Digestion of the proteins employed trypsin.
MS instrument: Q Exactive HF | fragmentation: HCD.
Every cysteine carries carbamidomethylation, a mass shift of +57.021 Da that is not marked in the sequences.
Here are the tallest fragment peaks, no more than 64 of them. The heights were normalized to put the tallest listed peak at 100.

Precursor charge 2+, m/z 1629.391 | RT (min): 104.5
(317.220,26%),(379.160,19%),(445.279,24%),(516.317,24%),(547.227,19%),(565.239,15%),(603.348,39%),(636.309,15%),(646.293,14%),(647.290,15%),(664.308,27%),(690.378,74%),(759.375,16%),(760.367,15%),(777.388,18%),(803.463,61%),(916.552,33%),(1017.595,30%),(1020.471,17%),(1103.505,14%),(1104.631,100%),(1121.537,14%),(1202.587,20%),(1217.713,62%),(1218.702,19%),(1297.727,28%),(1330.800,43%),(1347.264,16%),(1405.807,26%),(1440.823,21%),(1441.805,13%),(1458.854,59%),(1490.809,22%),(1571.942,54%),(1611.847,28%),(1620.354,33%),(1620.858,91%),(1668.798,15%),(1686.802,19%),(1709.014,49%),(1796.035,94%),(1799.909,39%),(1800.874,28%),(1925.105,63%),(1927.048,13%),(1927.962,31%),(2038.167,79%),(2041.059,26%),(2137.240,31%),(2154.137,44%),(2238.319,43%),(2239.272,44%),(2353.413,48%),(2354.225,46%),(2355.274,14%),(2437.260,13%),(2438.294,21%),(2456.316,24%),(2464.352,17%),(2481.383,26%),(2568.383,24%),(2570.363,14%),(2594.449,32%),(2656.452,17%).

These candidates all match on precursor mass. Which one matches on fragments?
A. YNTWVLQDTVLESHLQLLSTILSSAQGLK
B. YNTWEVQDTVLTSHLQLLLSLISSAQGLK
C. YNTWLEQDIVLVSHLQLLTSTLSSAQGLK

Pick A, YNTWVLQDTVLESHLQLLSTILSSAQGLK.

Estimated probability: 99%
Marked peaks: 1104.631 = y11 | 1796.035 = y17 | 1620.858 = prec-NH3²⁺ | 2038.167 = y19 | 690.378 = y7 | 1925.105 = y18 | 1217.713 = y12 | 803.463 = y8 | 1458.854 = y14 | 1571.942 = y15 | 1709.014 = y16 | 2154.137 = b18 | 1330.800 = y13 | 603.348 = y6 | 1799.909 = b15 | 1620.354 = prec-H2O²⁺ | 916.552 = y9 | 2594.449 = y24 | 1927.962 = b16 | 2137.240 = y20 | 1017.595 = y10 | 1297.727 = y24²⁺ | 664.308 = b5 | 2481.383 = y23 | 2041.059 = b17 | 317.220 = y3 | 516.317 = y5 | 445.279 = y4 | 2568.383 = b22 | 1490.809 = y27²⁺ | 2438.294 = b21-NH3 | 1440.823 = y14-H2O | 1202.587 = b10-H2O | 547.227 = b4-H2O | 379.160 = b3 | 1686.802 = b14 | 777.388 = b6 | 1020.471 = b8 | 2464.352 = y23-NH3 | 1347.264 = y25²⁺ | 759.375 = b6-H2O | 1668.798 = b14-H2O | 647.290 = b5-NH3 | 760.367 = b6-NH3 | 565.239 = b4 | 646.293 = b5-H2O | 1103.505 = b9-H2O | 1121.537 = b9 | 2437.260 = b21-H2O